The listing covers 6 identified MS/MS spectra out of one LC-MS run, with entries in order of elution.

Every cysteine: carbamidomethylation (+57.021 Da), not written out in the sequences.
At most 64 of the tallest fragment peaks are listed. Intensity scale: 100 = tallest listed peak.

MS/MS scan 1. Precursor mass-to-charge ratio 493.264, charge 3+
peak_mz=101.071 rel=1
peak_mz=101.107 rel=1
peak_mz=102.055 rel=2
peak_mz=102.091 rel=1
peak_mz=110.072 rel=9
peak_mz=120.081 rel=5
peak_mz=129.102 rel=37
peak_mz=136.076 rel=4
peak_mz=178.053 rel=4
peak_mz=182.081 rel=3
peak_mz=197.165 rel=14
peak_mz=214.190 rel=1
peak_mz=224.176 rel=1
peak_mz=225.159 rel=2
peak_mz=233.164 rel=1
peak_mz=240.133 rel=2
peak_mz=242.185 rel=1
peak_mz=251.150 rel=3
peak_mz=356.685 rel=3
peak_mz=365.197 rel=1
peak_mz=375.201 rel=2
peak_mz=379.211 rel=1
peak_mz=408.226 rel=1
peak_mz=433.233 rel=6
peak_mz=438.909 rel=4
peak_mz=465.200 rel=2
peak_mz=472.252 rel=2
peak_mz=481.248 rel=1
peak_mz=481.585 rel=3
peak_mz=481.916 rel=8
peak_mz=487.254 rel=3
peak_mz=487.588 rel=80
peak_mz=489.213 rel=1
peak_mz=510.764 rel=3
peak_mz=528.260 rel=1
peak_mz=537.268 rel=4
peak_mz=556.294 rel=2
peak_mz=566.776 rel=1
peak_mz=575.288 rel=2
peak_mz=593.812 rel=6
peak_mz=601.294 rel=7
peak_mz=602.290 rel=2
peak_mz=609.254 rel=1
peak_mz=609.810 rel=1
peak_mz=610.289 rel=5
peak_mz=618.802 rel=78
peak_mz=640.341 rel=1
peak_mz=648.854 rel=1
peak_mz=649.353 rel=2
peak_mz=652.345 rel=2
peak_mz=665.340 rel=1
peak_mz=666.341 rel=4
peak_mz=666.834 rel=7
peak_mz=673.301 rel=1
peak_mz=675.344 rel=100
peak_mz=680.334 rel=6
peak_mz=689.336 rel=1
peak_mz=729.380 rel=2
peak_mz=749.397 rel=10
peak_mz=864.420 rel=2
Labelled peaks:
182.081,y1 +Y
465.200,y4 +PEG
749.397,y6 +KR
375.201,y6(2+)
864.420,y7 +D
510.764,y8(2+) +R
575.288,y9(2+) +E
618.802,y10(2+) +S
675.344,y11(2+) +I
242.185,b2 +KI
365.197,b6(2+)
648.854,b11(2+)
566.776,y9-17(2+)
610.289,y10-17(2+)
666.341,y11-18(2+)
666.834,y11-17(2+)
224.176,b2-18
225.159,b2-17
356.685,b6-17(2+)
640.341,b11-17(2+)
101.107,a1
214.190,a2
487.254,p-18(3+)
487.588,p-17(3+)
102.055,immonium E
136.076,immonium Y
649.353,b11(2+) 13C
Proposed sequence: KISERDKRPEGY, 99%
PTMs: none | Share of listed intensity explained: 70% | Protein's organism: Homo sapiens

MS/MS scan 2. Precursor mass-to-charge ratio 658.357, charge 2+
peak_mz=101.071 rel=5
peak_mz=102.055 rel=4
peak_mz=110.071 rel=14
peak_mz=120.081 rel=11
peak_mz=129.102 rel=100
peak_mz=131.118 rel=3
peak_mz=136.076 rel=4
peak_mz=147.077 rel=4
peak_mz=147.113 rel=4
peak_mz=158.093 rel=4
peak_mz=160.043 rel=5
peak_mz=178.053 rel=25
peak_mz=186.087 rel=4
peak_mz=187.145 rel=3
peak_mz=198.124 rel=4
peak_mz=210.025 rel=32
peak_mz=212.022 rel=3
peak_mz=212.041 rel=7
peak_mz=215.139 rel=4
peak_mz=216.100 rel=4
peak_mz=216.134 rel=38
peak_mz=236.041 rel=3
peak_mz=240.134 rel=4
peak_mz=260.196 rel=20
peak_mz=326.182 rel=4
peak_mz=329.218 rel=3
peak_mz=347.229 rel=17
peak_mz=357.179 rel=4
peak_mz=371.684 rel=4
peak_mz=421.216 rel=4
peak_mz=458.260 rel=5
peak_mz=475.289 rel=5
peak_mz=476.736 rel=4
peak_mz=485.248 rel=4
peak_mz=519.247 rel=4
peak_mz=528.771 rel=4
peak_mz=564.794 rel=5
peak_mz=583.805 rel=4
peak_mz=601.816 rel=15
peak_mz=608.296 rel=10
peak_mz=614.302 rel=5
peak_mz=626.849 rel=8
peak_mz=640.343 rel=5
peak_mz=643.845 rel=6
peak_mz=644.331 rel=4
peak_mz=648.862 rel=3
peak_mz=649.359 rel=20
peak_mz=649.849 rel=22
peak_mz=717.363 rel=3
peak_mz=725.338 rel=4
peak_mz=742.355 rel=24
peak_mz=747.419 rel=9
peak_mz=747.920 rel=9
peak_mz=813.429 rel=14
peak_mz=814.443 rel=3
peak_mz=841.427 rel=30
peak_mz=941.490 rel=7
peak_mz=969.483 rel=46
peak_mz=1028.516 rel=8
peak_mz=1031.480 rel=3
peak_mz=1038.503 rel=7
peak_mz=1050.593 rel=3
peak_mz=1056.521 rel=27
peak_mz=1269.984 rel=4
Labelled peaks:
260.196,y2 +KL
347.229,y3 +S
475.289,y4 +Q
186.087,b2 +NA
614.302,b6
742.355,b7 +Q
371.684,b7(2+)
841.427,b8 +V
421.216,b8(2+)
969.483,b9 +Q
485.248,b9(2+)
1056.521,b10 +S
528.771,b10(2+)
329.218,y3-18
458.260,y4-17
725.338,b7-17
476.736,b9-17(2+)
1038.503,b10-18
583.805,b11-18(2+)
158.093,a2
813.429,a8
941.490,a9
649.359,p-18(2+)
649.849,p-17(2+)
101.071,immonium Q
Proposed sequence: NANRASQVQSKL, 99%
PTMs: none | Share of listed intensity explained: 43% | Protein's organism: Homo sapiens

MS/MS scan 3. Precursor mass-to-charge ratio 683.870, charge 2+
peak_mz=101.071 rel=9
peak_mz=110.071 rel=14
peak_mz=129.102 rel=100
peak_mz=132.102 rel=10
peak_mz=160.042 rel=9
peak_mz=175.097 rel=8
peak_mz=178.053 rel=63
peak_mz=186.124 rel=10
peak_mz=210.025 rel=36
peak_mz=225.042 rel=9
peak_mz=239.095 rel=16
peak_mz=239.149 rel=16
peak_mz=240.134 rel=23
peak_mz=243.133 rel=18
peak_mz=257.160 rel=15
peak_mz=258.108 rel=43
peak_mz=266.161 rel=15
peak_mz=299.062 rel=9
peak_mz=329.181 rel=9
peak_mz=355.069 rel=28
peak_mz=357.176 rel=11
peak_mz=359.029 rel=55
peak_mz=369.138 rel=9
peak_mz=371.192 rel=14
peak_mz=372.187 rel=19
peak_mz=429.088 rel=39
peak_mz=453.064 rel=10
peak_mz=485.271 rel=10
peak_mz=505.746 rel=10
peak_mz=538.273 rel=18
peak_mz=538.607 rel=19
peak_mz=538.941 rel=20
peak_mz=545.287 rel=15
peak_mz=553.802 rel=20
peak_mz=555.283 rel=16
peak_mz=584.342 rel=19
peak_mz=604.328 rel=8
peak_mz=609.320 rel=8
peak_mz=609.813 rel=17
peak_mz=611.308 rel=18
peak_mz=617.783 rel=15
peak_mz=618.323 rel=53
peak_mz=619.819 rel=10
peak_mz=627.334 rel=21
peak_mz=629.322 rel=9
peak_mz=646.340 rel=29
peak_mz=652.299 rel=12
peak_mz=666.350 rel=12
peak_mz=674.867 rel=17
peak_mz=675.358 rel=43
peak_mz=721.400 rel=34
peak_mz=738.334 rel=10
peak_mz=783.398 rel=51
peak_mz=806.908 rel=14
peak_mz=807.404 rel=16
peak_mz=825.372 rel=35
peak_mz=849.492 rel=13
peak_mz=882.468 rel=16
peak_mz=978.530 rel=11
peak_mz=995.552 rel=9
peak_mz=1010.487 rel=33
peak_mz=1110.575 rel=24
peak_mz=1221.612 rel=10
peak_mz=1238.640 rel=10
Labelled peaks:
132.102,y1 +L
646.340,y5
783.398,y6 +H
882.468,y7 +V
995.552,y8 +L
1110.575,y9 +D
1238.640,y10 +Q
619.819,y10(2+)
257.160,b2 +KQ
372.187,b3 +D
485.271,b4 +L
584.342,b5 +V
721.400,b6 +H
849.492,b7 +K
978.530,b8 +E
553.802,b9(2+) +Q
618.323,b10(2+) +E
243.133,y2-18
371.192,y3-18
1221.612,y10-17
611.308,y10-17(2+)
239.149,b2-18
240.134,b2-17
545.287,b9-17(2+)
609.320,b10-18(2+)
609.813,b10-17(2+)
674.867,p-18(2+)
675.358,p-17(2+)
266.161,int HK
101.071,immonium Q
110.071,immonium H
Proposed sequence: KQDLVHKEQEL, 99%
PTMs: none | Share of listed intensity explained: 45% | Protein's organism: Homo sapiens
Apparently also in the isolation window: AADVGKSGTEREF, charge 2, m/z 683.83; its peaks: b3 258.108, b4 357.176, b7 629.322, y7 825.372, y9 1010.487

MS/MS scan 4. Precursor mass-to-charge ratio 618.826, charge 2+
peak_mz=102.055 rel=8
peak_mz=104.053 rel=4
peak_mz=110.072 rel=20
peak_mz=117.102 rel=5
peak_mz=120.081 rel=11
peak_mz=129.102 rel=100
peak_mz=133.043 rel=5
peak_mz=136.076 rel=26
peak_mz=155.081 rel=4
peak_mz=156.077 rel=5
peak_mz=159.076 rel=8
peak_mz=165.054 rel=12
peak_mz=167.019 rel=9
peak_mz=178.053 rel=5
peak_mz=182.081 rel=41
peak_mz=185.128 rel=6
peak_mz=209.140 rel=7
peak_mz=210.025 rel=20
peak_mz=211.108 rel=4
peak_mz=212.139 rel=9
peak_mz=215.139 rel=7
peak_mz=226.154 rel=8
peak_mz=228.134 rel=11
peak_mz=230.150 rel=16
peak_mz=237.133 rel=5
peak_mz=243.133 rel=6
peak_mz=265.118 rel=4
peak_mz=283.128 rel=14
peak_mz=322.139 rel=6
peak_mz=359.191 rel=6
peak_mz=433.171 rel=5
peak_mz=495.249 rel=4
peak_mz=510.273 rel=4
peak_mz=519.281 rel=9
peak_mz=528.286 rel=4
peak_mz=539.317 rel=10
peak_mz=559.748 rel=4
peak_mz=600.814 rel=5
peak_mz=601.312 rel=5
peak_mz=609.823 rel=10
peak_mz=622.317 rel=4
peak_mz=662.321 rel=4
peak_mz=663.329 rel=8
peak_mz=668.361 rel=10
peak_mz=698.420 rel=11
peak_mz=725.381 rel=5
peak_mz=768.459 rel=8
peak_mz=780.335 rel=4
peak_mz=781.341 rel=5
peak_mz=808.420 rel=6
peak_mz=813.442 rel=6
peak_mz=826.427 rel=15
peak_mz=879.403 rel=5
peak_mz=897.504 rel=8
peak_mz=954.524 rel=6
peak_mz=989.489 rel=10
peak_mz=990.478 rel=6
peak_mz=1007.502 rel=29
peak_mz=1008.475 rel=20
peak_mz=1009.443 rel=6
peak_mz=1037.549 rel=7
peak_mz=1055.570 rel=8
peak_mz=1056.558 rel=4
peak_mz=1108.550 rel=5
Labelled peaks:
182.081,y1 +Y
283.128,y2 +T
1007.502,y9
1108.550,y10 +T
230.150,b2 +KT
768.459,b7
897.504,b8 +E
954.524,b9 +G
1055.570,b10 +T
528.286,b10(2+)
265.118,y2-18
322.139,y3-18
989.489,y9-18
990.478,y9-17
495.249,y9-18(2+)
212.139,b2-18
519.281,b10-18(2+)
609.823,p-18(2+)
539.317,int PKEAI
668.361,int PKEAIE
102.055,immonium E
136.076,immonium Y
Proposed sequence: KTPKEAIEGTY, 99%
PTMs: none | Share of listed intensity explained: 39% | Protein's organism: Homo sapiens

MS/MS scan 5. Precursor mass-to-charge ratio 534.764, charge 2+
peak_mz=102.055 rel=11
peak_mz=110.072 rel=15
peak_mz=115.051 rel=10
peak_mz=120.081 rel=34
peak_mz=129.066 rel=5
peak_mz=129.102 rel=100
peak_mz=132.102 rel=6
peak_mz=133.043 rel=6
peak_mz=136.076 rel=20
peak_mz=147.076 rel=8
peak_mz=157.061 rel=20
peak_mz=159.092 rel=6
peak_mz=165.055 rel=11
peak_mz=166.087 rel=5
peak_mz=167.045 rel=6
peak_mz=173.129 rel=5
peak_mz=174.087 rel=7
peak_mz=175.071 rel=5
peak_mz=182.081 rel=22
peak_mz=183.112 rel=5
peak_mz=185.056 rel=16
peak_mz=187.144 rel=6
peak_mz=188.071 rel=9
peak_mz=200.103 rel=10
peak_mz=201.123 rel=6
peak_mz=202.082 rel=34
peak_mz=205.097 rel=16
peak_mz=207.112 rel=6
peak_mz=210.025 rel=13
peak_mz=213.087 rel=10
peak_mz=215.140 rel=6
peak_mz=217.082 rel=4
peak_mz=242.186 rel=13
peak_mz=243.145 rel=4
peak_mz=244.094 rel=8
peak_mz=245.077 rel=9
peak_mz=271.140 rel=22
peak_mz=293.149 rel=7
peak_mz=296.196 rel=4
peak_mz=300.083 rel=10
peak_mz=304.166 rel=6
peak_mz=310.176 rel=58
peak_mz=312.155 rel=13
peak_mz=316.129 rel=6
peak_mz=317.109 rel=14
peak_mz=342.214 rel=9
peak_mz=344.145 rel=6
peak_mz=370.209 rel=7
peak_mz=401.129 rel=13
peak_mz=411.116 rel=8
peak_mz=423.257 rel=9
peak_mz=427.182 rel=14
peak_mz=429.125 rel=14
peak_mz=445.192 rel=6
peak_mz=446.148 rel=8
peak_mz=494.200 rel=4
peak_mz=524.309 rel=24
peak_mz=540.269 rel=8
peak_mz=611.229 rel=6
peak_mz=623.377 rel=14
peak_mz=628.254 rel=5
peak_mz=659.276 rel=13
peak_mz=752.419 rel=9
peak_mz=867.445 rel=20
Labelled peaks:
182.081,y1 +Y
310.176,y2 +K
423.257,y3 +I
524.309,y4 +T
623.377,y5 +V
752.419,y6 +E
867.445,y7 +D
202.082,b2 +SN
317.109,b3 +D
446.148,b4 +E
293.149,y2-17
185.056,b2-17
300.083,b3-17
429.125,b4-17
628.254,b6-18
174.087,a2
344.145,int DEV
445.192,int DEVT
102.055,immonium E
136.076,immonium Y
Proposed sequence: SNDEVTIKY, 99%
PTMs: none | Share of listed intensity explained: 39% | Protein's organism: Homo sapiens

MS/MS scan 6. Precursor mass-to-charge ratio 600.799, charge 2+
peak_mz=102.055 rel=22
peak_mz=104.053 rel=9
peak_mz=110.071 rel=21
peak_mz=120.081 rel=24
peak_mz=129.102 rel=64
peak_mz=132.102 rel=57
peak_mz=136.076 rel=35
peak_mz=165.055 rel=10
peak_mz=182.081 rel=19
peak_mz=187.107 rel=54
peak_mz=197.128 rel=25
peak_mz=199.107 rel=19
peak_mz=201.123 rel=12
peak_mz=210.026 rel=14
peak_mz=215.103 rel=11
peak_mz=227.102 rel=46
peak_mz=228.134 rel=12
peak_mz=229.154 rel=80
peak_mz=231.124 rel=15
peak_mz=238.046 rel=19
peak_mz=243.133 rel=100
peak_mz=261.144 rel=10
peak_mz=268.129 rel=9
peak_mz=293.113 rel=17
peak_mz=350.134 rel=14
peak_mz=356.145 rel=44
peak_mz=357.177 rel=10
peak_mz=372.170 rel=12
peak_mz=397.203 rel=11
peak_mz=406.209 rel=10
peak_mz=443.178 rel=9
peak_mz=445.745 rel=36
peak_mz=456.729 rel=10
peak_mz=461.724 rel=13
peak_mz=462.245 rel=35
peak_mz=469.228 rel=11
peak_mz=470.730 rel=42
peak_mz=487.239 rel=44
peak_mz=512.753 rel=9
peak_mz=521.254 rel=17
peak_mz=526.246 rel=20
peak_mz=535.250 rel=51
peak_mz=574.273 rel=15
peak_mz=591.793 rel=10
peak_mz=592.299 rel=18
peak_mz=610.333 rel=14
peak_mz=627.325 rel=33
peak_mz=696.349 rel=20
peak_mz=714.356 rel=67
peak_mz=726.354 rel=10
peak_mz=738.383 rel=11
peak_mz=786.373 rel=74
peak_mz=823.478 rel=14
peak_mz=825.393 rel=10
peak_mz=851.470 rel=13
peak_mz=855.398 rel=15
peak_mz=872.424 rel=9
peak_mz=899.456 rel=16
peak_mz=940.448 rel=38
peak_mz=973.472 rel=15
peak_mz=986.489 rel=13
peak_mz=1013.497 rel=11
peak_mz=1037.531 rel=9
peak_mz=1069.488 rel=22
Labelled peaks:
132.102,y1 +L
261.144,y2 +E
487.239,y4 +PE
574.273,y5 +S
986.489,y8 +KHF
215.103,b2 +DV
627.325,b5 +KHF
714.356,b6 +S
406.209,b7(2+) +P
940.448,b8 +E
470.730,b8(2+)
1069.488,b9 +E
535.250,b9(2+)
243.133,y2-18
469.228,y4-18
462.245,b4-18
696.349,b6-18
397.203,b7-18(2+)
461.724,b8-18(2+)
526.246,b9-18(2+)
187.107,a2
591.793,p-18(2+)
199.107,int PE-28
227.102,int PE
356.145,int PEE
443.178,int SPEE
102.055,immonium E
110.071,immonium H
120.081,immonium F
Proposed sequence: DVKHFSPEEL, 98%
PTMs: none | Share of listed intensity explained: 56%

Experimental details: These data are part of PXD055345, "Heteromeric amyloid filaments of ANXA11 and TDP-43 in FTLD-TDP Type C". The sample comes from Homo sapiens. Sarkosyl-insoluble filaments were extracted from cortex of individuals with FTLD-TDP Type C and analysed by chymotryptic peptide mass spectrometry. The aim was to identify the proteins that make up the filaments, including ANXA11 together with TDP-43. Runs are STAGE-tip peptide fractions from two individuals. Recorded for this sample: material: prefrontal cortex, sarkosyl-insoluble filament extract; clinical group: FTLD-TDP type C; extract: sarkosyl-insoluble, chymotrypsin digest; fraction: 1. The enzyme used for digestion was chymotrypsin. Peptides were fragmented with HCD and the spectra were recorded on Q Exactive Plus.